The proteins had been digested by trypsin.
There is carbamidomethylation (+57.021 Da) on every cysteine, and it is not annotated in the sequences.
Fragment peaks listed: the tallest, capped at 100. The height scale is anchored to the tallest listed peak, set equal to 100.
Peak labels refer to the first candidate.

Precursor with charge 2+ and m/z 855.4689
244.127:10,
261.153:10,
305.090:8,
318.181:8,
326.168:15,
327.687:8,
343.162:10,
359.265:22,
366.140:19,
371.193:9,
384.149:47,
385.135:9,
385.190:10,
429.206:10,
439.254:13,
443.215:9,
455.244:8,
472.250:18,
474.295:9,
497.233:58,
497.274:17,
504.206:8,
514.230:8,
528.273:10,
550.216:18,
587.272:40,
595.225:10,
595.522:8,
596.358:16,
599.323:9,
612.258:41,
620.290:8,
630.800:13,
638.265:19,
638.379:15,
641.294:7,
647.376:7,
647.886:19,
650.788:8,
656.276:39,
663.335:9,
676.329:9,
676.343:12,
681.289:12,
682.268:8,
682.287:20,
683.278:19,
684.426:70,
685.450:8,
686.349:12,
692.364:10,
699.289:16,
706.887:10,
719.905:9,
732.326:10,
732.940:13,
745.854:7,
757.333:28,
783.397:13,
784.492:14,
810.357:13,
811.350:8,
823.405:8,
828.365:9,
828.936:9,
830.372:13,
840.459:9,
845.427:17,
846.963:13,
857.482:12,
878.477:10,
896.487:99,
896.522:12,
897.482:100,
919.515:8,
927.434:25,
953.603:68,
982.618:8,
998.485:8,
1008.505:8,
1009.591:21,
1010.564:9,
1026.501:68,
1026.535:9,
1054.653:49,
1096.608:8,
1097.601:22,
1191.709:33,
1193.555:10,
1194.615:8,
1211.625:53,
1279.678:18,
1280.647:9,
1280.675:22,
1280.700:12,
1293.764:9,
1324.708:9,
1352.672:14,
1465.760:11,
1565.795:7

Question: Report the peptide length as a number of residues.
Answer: It contains 16 residues.

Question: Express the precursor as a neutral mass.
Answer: 1708.923 Da = 2 × (m/z − 1.00728).

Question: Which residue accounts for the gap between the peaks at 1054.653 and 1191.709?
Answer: The distance between the peaks is 137.056, which fits the residue mass of histidine (H), 137.059.

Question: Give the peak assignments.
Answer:
y3	359.265
y4	474.295
y6	684.426
y9	953.603
y10	1054.653
y11	1191.709
y11++	596.358
b3	305.090
b6	656.276
b7	757.333
b8	828.365
b9	927.434
b10	1026.501
b13++	676.343
b6-H2O	638.265
b8-H2O	810.357
b10-H2O	1008.505
p-NH3++	846.963
PLD internal	326.168
PLDL internal	439.254

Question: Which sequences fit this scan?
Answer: SCGLTHTAVVPLDLVK
Conf.: 99%

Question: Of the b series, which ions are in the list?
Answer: b3, b6, b7, b8, b9, b10 and b13.

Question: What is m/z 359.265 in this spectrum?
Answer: m/z 359.265 represents y3, namely the last 3 residues (LVK), charge 1+.

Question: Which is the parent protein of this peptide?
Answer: Isoform B of Solute carrier family 25 member 3 (SLC25A3, Q00325-2), residues 74 to 89.